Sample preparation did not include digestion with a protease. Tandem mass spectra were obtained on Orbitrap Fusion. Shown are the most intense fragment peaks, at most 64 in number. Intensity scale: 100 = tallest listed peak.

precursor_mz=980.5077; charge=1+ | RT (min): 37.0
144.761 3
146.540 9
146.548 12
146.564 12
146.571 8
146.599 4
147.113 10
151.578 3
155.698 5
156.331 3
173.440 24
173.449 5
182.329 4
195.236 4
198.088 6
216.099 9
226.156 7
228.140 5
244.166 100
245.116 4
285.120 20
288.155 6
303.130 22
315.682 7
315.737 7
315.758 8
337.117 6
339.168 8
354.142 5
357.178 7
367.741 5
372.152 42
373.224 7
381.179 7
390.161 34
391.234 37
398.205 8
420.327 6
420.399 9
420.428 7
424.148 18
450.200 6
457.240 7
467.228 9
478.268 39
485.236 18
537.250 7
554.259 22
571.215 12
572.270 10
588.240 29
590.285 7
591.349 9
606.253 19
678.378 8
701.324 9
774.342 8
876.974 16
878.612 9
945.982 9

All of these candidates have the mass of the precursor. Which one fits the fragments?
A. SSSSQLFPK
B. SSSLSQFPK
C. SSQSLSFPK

Candidate C: SSQSLSFPK.

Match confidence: near certain, 99%
Labelled peaks:
147.113	y1
198.088	int(SQ-H2O)
216.099	int(SQ)
226.156	y2-H2O
244.166	y2
288.155	int(SLS)
303.130	b3
372.152	b4-H2O
373.224	y3-H2O
390.161	b4
391.234	y3
478.268	y4
485.236	b5-H2O
572.270	b6-H2O
590.285	b6
591.349	y5
678.378	y6